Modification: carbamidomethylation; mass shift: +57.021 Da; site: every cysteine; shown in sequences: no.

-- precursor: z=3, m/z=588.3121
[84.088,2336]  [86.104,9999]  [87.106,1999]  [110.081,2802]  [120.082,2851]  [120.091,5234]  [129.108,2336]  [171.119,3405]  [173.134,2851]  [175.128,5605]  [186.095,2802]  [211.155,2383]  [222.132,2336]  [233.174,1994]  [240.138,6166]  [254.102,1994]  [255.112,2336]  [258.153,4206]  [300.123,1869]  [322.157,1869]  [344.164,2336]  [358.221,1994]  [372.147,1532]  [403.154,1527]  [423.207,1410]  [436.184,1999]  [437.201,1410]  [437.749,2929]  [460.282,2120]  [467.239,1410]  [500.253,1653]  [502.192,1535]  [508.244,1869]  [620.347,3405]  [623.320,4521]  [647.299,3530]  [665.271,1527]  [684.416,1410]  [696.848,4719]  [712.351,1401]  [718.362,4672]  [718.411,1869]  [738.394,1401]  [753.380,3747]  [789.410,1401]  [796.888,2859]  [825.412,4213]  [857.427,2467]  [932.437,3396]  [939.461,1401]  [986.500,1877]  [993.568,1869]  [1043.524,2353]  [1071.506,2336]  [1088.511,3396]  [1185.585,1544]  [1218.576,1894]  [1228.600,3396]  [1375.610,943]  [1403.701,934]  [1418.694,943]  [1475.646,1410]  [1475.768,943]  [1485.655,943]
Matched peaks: y4 (508.244); y6 +PL (718.411); y7++ +R (437.749); y11++ (623.320); y12++ +F (696.848); y13++ +L (753.380); y14++ +S (796.888); y15++ +G (825.412); b2 +LG (171.119); b3 +S (258.153); y3-NH3 (344.164); y8-NH3 (986.500); y9-NH3 (1043.524); y11-NH3 (1228.600); b3-H2O (240.138); internal GQGE (372.147); Imm-F (120.082)
Top hit: LGSLFGQGERPLFADR - 0.99
Molecular formula: C79H123N23O23 | Theoretical neutral mass: 1761.9162 Da | Error: -1.0 ppm | Backbone bonds with an ion: 8 of 15 | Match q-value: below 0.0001 | From protein: Flagellar L-ring protein (flgH, O25092) | Protein positions: 49-64 | Species: Helicobacter pylori | Observed mass: 1761.914 Da

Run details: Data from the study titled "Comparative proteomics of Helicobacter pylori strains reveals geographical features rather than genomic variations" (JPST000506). Experimental condition: organism: Helicobacter pylori. Proteins were proteolysed with trypsin.